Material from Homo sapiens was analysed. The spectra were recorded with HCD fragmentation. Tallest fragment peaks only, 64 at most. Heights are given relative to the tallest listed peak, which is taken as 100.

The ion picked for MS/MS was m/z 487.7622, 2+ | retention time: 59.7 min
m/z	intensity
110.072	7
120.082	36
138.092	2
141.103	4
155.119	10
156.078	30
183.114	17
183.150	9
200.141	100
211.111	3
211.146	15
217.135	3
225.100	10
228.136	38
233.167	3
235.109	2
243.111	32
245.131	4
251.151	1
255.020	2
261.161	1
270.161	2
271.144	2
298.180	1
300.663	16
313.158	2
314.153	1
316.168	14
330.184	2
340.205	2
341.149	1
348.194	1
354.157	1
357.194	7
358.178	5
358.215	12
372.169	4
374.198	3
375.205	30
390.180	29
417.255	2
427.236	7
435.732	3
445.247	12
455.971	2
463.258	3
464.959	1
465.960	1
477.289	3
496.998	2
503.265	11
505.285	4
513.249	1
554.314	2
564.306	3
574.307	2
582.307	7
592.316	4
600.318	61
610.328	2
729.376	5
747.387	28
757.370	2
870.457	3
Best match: NLFPLFSH
Assignment confidence: confident, 99%
Could also be: none found
Precursor mass error: +7.9 ppm; Matched intensity: 83%; Bonds covered: 6 of 7; Source protein: RAD50-interacting protein 1 (RINT1, Q6NUQ1); Residues: 711-718; Protein's organism: Homo sapiens; Observed mass: 973.510 Da; Residues whose order the peaks leave open: N1-L2
Annotation: H immonium 110.072 | F immonium 120.082 | y1 156.078 | internal PL-CO 183.150 | a2 200.141 | b2-NH3 211.111 | internal PL 211.146 | internal FP-CO 217.135 | y2-H2O 225.100 | b2 228.136 | internal LF-CO 233.167 | internal FS 235.109 | y2 243.111 | internal FP 245.131 | internal LF 261.161 | y5++ 300.663 | internal LFS-H2O 330.184 | internal LFS 348.194 | b3-H2O 357.194 | b3-NH3 358.178 | internal LFP 358.215 | y3-H2O 372.169 | y6++ 374.198 | b3 375.205 | y3 390.180 | internal PLFS 445.247 | y4 503.265 | internal FPLF 505.285 | y5-H2O 582.307 | y5 600.318 | y6-H2O 729.376 | y6 747.387